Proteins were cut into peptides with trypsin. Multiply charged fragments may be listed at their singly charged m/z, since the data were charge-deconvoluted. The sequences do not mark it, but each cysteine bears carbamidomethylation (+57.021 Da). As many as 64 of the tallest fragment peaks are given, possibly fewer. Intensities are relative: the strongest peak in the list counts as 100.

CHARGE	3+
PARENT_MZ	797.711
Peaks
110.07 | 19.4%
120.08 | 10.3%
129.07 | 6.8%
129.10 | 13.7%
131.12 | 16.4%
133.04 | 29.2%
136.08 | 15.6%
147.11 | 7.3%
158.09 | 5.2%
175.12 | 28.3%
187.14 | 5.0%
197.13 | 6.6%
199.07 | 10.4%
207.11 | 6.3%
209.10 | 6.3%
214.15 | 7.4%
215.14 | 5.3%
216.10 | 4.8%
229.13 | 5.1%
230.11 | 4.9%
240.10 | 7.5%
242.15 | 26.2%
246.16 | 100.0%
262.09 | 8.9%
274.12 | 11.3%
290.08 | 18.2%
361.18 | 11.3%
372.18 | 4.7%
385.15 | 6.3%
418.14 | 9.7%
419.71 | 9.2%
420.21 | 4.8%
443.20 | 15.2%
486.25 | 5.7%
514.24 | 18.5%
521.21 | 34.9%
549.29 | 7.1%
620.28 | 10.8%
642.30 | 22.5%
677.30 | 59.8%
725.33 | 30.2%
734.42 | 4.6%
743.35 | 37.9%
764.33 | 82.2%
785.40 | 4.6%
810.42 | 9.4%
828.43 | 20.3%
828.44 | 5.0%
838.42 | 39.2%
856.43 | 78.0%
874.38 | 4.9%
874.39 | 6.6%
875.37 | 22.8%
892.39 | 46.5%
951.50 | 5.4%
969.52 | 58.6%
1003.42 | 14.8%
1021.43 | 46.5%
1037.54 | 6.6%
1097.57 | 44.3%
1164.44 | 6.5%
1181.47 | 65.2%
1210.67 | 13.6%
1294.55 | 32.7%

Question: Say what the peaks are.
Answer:
175.12: y1
246.16: y2
361.18: y3
521.21: y4
620.28: y5
677.30: y6
764.33: y7
892.39: y8
1021.43: y9
1181.47: y10
1294.55: y11
443.20: b4
514.24: b5
642.30: b6
743.35: b7
372.18: b7++
856.43: b8
969.52: b9
1097.57: b10
549.29: b10++
1210.67: b11
158.09: y1-NH3
229.13: y2-NH3
874.38: y8-H2O
875.37: y8-NH3
1003.42: y9-H2O
1164.44: y10-NH3
725.33: b7-H2O
838.42: b8-H2O
419.71: b8-H2O++
420.21: b8-NH3++
951.50: b9-H2O
207.11: a2
486.25: a5
828.44: a8
187.14: int(TL-CO)
197.13: int(TL-H2O)
209.10: int(AH)
214.15: int(LQ-CO)
215.14: int(TL)
216.10: int(QS)
230.11: int(QT)
242.15: int(LQ)
262.09: int(CE-CO)
274.12: int(LC)
290.08: int(CE)
418.14: int(CEQ)
110.07: imm H
133.04: imm C(cam)
136.08: imm Y

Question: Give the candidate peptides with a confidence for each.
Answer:
  AYAHAQTLLQLCEQSGVCDAR: 0.99